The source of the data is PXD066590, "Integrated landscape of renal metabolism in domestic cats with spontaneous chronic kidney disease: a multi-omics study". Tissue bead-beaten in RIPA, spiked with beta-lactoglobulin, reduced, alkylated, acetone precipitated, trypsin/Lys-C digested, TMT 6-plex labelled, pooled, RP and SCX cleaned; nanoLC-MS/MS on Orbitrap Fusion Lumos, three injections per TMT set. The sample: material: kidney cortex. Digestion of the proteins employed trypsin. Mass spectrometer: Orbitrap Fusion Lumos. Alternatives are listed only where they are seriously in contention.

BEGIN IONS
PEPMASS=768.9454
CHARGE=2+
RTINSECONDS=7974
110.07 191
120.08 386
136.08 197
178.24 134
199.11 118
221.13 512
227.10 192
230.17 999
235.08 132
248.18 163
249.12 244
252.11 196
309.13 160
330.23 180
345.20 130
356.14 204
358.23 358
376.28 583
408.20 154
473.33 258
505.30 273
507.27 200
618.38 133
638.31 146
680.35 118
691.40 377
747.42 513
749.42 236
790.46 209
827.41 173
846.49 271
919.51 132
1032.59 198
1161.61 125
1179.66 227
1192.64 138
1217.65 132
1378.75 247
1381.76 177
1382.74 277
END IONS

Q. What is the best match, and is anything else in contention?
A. [+229.1629]-QFLEVWEK[+229.1629] - 0.99

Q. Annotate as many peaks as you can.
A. y1 (376.28), y3 (691.40), y4 (790.46), y5 (919.51), y7 (1179.66), b1 (358.23), b2 (505.30), b3 (618.38), b4 (747.42), b5 (846.49), b7 (1161.61), a1 (330.23), imm(F) (120.08), whole tag (230.17)

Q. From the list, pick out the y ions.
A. y1, y3, y4, y5 and y7.

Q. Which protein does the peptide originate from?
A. Acylamino-acid-releasing enzyme (RNF123, A0ABI7ZM50), residues 144 to 151.

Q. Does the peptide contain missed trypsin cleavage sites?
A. None.